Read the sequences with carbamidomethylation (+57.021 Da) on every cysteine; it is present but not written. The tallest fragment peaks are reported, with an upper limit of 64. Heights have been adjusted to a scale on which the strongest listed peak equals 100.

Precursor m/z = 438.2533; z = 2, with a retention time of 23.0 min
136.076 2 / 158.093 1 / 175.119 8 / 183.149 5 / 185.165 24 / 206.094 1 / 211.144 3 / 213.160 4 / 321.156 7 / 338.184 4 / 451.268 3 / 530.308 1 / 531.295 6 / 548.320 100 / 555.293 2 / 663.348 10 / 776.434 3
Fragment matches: 136.076 immonium Y, 158.093 y1-NH3, 175.119 y1, 183.149 internal-PI-CO, 185.165 a2, 211.144 internal-PI, 213.160 b2, 321.156 y2-NH3, 338.184 y2, 451.268 y3, 530.308 y4-H2O, 531.295 y4-NH3, 548.320 y4, 663.348 y5, 776.434 y6
Proposed sequence: VLDPIYR, 99%
Chemical formula: C41H66N10O11; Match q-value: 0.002; Protein match: Eukaryotic translation elongation factor 2, putative (ACA1_220140, L8GT20); Species: Acanthamoeba castellanii; Observed mass: 874.492 Da

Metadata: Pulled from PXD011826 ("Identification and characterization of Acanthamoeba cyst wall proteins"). Source organism: Acanthamoeba castellanii str. Neff. The protein sample was treated with trypsin for digestion.